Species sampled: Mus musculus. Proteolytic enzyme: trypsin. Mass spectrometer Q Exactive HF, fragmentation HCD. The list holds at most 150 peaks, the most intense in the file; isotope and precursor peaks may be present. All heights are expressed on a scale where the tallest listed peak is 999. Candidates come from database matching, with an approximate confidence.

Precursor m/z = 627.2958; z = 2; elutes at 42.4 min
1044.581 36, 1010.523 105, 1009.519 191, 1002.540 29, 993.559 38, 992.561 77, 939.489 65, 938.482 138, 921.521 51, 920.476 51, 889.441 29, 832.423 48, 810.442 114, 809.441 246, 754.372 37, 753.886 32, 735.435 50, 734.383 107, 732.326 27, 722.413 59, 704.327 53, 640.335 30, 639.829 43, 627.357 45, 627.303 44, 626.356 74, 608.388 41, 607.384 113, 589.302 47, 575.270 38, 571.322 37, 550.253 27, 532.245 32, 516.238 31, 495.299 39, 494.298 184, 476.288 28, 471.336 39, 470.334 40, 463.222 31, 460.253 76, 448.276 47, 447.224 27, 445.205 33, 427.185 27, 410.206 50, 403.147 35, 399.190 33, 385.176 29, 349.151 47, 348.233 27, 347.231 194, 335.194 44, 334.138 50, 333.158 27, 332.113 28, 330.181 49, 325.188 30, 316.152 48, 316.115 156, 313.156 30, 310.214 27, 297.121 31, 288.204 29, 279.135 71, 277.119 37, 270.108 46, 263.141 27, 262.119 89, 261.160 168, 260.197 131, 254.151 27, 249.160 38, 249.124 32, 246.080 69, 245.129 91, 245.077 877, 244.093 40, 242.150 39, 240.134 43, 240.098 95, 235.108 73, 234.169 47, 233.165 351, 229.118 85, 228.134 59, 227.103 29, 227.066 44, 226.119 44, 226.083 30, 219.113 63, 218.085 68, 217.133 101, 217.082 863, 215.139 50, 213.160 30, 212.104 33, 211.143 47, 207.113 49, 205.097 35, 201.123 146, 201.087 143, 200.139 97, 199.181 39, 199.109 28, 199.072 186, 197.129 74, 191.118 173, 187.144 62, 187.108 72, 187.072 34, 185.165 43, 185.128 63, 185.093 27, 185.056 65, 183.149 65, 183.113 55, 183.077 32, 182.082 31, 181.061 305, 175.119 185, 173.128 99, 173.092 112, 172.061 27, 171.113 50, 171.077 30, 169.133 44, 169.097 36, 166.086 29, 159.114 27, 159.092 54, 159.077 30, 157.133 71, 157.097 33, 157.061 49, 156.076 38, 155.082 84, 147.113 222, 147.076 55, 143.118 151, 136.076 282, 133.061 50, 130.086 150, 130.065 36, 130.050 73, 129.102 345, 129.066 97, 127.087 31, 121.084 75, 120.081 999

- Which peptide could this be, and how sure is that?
  DEAESDIFSIK
Certainty: 0.99
Other contenders: none

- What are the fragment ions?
  120.08	immonium F
121.08	immonium F isotope
129.10	y1-H2O
130.09	y1-NH3
147.11	y1
173.09	int(EA-CO)
173.13	int(SI-CO)
183.08	int(EA-H2O)
183.11	int(SI-H2O)
201.09	int(EA)
201.12	int(SI)
207.11	int(FS-CO)
217.08	a2
218.09	a2 isotope
227.07	b2-H2O
229.12	int(DI)
233.17	int(IF-CO)
234.17	int(IF-CO) isotope
235.11	int(FS)
245.08	b2
246.08	b2 isotope
260.20	y2
261.16	int(IF)
316.12	b3
316.15	int(SDI)
347.23	y3
348.23	y3 isotope
403.15	int(AESD)
463.22	int(SDIF)
476.29	y4-H2O
494.30	y4
495.30	y4 isotope
607.38	y5
608.39	y5 isotope
627.30	precursor^2
722.41	y6
809.44	y7
810.44	y7 isotope
920.48	y8-H2O
938.48	y8
939.49	y8 isotope
1009.52	y9
1010.52	y9 isotope

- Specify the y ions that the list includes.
  y1, y2, y3, y4, y5, y6, y7, y8 and y9.

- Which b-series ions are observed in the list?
  b2 and b3.

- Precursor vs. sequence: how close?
  Expected m/z 627.2984; deviation -4.2 ppm.

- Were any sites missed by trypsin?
  Count: 0.